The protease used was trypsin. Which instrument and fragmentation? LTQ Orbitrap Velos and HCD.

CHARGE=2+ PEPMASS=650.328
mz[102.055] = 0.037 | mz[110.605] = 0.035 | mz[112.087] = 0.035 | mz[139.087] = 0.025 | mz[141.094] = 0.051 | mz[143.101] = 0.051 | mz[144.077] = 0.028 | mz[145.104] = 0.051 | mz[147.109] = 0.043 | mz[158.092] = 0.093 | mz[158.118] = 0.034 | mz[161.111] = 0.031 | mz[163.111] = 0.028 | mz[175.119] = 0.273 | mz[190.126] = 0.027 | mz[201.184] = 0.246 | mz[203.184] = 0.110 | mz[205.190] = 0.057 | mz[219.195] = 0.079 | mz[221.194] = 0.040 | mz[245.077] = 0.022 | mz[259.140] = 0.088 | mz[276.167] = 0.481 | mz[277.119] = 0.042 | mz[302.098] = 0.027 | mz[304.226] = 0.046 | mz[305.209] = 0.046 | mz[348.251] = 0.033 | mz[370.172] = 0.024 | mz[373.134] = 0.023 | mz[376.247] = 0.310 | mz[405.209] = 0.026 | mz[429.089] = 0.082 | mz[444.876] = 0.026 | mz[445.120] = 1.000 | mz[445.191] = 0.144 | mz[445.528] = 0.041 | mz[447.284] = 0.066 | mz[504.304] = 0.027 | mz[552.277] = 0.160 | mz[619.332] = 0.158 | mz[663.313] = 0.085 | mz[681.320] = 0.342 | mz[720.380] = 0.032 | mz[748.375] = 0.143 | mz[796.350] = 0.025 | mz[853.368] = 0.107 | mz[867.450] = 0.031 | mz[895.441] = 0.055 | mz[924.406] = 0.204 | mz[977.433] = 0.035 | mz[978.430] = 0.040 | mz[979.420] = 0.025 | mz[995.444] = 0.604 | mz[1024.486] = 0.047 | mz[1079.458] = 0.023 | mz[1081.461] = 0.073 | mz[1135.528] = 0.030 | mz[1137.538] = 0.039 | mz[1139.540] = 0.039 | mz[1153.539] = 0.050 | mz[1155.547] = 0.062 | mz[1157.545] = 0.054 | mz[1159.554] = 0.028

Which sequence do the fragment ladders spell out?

Precursor (2+) at m/z 650.328: neutral mass 1298.641 Da.

Stepping through the y ions from the C-terminus, beginning from water plus a proton (19.018):
y1 175.119: +156.101 = R
y2 276.167: +101.048 = T
y3 405.209: +129.042 = E
y4 552.277: +147.068 = F
y5 681.320: +129.043 = E
y6 796.350: +115.030 = D
y7 853.368: +57.018 = G
y8 924.406: +71.038 = A
Delta (MH+ - last y): 375.24 = A with the terminal +304.21

The b-ion series, read from the N-terminus, with a start of 1.007 (one proton):
b1 376.247: +375.240 = A with the terminal +304.21
b2 447.284: +71.037 = A
b3 504.304: +57.020 = G
b4 619.332: +115.028 = D
b5 748.375: +129.043 = E
b6 895.441: +147.066 = F
b7 1024.486: +129.045 = E
Taking water and the last b ion from MH+ leaves 257.15 = a gap consistent with R + T

The matched peptide is [iTRAQ8plex]-AAGDEFETR, calculated mass 1298.641 Da.

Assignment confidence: 99%
Fragment matches: {"102.055": "imm(E)", "112.087": "imm(R-17)", "158.092": "y1-17", "175.119": "y1", "245.077": "int(DE)", "259.140": "y2-17", "276.167": "y2", "277.119": "int(EF)", "302.098": "int(GDE)", "305.209": "intact tag", "348.251": "a1", "373.134": "int(AGDE)", "376.247": "b1", "405.209": "y3", "447.284": "b2", "504.304": "b3", "552.277": "y4", "619.332": "b4", "663.313": "y5-18", "681.320": "y5", "720.380": "a5", "748.375": "b5", "796.350": "y6", "853.368": "y7", "867.450": "a6", "895.441": "b6", "924.406": "y8", "1024.486": "b7"}